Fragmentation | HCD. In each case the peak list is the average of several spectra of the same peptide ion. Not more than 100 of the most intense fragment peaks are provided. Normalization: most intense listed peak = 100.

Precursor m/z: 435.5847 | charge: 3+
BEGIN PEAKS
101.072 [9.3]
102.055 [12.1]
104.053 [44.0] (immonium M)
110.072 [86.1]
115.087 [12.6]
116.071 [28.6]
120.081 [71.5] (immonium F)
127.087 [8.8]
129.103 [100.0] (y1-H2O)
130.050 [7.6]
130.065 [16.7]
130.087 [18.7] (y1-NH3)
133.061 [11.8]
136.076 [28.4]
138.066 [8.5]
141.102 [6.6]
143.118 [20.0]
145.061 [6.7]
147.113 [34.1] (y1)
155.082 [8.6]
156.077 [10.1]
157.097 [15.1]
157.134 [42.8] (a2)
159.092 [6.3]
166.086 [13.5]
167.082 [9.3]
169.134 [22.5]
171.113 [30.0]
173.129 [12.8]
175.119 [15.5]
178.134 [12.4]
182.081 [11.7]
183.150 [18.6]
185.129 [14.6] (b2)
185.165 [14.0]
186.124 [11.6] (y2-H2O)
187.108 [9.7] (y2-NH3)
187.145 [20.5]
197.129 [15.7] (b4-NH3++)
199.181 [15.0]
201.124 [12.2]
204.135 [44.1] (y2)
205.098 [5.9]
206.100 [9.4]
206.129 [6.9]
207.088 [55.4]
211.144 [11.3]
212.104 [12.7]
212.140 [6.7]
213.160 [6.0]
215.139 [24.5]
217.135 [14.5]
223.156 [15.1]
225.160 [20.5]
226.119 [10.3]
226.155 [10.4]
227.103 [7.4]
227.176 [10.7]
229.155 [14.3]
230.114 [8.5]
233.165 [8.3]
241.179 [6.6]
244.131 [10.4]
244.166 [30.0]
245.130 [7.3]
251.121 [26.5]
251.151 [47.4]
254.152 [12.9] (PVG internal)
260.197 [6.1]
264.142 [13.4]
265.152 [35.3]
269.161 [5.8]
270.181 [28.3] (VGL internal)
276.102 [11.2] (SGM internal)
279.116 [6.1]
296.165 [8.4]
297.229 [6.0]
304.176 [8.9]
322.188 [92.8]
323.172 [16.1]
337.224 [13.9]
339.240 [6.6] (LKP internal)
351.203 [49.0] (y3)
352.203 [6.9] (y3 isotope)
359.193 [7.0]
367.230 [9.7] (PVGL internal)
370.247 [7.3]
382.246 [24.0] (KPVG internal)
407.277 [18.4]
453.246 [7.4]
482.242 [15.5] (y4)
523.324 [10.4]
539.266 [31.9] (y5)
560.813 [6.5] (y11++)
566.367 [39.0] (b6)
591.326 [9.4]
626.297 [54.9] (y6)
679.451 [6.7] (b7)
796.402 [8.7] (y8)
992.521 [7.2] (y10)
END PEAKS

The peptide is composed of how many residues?
Residue count: 13.

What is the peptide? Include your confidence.
ALKPVGLSGMFGK
Reliability: very strong

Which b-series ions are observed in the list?
b2, b6 and b7.

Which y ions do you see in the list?
y1, y2, y3, y4, y5, y6, y8, y10 and y11.

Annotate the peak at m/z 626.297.
What appears at m/z 626.297 is y6, namely the last 6 residues (SGMFGK), charge 1+.